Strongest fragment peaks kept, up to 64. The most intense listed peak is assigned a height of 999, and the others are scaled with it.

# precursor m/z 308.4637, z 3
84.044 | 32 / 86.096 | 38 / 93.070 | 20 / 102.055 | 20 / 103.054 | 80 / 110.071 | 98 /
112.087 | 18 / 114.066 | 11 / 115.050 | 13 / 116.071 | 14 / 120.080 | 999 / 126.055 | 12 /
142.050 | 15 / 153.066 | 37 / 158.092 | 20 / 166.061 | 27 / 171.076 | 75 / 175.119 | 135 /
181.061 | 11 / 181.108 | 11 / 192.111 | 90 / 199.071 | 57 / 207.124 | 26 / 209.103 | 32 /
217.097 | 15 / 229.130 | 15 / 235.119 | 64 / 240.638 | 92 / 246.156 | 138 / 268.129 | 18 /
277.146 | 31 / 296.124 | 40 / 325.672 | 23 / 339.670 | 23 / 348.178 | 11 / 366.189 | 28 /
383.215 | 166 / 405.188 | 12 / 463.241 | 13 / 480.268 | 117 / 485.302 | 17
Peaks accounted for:
| m/z | ion |
|---|---|
| 175.119 | y1 +R |
| 246.156 | y2 +A |
| 383.215 | y3 +H |
| 192.111 | y3²⁺ |
| 480.268 | y4 +P |
| 240.638 | y4²⁺ |
| 158.092 | y1-NH3 |
| 229.130 | y2-NH3 |
| 366.189 | y3-NH3 |
| 463.241 | y4-NH3 |
| 339.670 | y6-H3PO4²⁺ |
| 217.097 | b2-H3PO4 |
| 181.108 | internal HA-CO |
| 207.124 | internal PH-CO |
| 209.103 | internal HA |
| 235.119 | internal PH |
| 84.044 | immonium E-H2O |
| 102.055 | immonium E |
| 110.071 | immonium H |
| 112.087 | immonium R-NH3 |
| 120.080 | immonium F |
Likeliest peptide: FS(ph)EPHAR (confidence 0.99)
Formula: C37H55N12O14P; Calculated mass: 922.3698 Da; Precursor mass error: -0.6 ppm; Matched intensity: 79%; Bond coverage: 4 of 6; Neutral mass: 922.369 Da

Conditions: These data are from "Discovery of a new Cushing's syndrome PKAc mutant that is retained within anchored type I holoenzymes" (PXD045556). Organisms in this study: Escherichia coli and Homo sapiens. This study characterises a Cushing's syndrome driver mutation in the PKA catalytic subunit (PKAc W196G). These runs measure autophosphorylation of wild-type and W196G PKAc proteins purified from E. coli, comparing tryptic digests of the two forms by quantitative mass spectrometry. Recorded for this sample: material: purified recombinant PKA catalytic subunit; genotype: PKAc W196G; method: nano-LC C18, Orbitrap Fusion, HCD DDA.